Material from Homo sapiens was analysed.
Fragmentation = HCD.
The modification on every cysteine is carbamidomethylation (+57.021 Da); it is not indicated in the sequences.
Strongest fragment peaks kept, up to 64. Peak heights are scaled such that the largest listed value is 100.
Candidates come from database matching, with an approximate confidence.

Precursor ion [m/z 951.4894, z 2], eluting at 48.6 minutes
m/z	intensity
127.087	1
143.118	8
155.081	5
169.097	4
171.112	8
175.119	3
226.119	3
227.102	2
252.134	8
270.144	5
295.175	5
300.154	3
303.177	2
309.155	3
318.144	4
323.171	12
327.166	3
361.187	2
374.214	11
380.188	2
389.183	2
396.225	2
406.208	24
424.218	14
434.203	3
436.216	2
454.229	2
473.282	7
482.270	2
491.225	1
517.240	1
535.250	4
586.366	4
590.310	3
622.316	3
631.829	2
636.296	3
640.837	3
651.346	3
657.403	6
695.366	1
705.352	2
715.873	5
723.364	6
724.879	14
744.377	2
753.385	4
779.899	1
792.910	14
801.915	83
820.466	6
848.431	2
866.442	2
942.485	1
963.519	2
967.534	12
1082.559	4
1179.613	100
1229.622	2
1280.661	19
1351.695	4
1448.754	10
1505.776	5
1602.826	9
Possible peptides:
#1 GLEPGPATPDFYALVAQR: 0.99
Mods: none | Formula: C87H132N22O26 | Monoisotopic mass: 1900.9683 Da | Precursor mass error: -2.1 ppm | Share of listed intensity explained: 86% | From protein: Bcl-2-like protein 12 (BCL2L12, Q9HB09) | Residues: 80-97 | Taxon: Homo sapiens | Order not fixed by the main ion series: G1-L2
Fragment assignments:
127.087	1	PG-CO internal
143.118	8	a2
155.081	5	PG internal
169.097	4	PA internal
171.112	8	b2
175.119	3	y1
226.119	3	GPA internal
227.102	2	EP internal
252.134	8	PGP internal
270.144	5	PAT internal
295.175	5	none
300.154	3	b3
303.177	2	y2
309.155	3	none
318.144	4	none
323.171	12	PGPA internal
327.166	3	GPAT internal
361.187	2	none
374.214	11	y3
380.188	2	none
389.183	2	none
396.225	2	none
406.208	24	none
424.218	14	PGPAT internal
434.203	3	none
436.216	2	b5-H2O
454.229	2	b5
473.282	7	y4
482.270	2	none
491.225	1	none
517.240	1	none
535.250	4	none
586.366	4	y5
590.310	3	y10(2+)
622.316	3	b7
631.829	2	y11-H2O(2+)
636.296	3	none
640.837	3	y11(2+)
651.346	3	none
657.403	6	y6
695.366	1	a8
705.352	2	b8-H2O
715.873	5	y13-H2O(2+)
723.364	6	b8
724.879	14	y13(2+)
744.377	2	none
753.385	4	y14(2+)
779.899	1	none
792.910	14	y15-H2O(2+)
801.915	83	y15(2+)
820.466	6	y7
848.431	2	none
866.442	2	y16(2+)
942.485	1	precursor-H2O(2+)
963.519	2	none
967.534	12	y8
1082.559	4	y9
1179.613	100	y10
1229.622	2	none
1280.661	19	y11
1351.695	4	y12
1448.754	10	y13
1505.776	5	y14
1602.826	9	y15